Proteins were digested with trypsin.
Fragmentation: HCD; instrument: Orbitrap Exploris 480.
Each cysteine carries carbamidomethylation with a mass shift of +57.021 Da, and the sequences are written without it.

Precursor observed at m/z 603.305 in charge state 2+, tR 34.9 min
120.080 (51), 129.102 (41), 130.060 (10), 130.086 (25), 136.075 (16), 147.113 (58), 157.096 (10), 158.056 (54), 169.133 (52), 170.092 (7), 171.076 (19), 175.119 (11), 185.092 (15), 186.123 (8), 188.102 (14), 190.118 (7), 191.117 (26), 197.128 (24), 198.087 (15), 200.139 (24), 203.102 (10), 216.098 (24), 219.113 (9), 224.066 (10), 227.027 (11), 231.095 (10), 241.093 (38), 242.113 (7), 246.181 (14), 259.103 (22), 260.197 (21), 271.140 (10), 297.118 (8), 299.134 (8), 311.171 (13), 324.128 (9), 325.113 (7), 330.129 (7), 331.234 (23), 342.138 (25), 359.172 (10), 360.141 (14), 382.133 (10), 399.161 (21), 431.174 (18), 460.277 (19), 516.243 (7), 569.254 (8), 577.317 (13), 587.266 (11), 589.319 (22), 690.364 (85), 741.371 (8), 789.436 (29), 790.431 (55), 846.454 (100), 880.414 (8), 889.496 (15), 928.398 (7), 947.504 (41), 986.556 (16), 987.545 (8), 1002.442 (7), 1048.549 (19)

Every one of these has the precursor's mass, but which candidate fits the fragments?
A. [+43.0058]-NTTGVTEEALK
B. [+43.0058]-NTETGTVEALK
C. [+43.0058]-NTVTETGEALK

A
Ion types: b and y; matched: 13 for A, 8 for B and 8 for C.

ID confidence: 0.90
Peaks accounted for: 129.102 y1-H2O, 130.060 a1, 130.086 y1-NH3, 147.113 y1, 157.096 int(GV), 158.056 b1, 185.092 int(TT-H2O), 203.102 int(TT), 231.095 int(TE), 241.093 b2-H2O, 259.103 b2, 260.197 y2, 330.129 int(EEA), 331.234 y3, 342.138 b3-H2O, 360.141 int(TEE), 399.161 b4-H2O, 431.174 int(TEEA), 460.277 y4, 516.243 b5, 589.319 y5, 690.364 y6, 789.436 y7, 846.454 y8, 928.398 b9-H2O, 947.504 y9, 1048.549 y10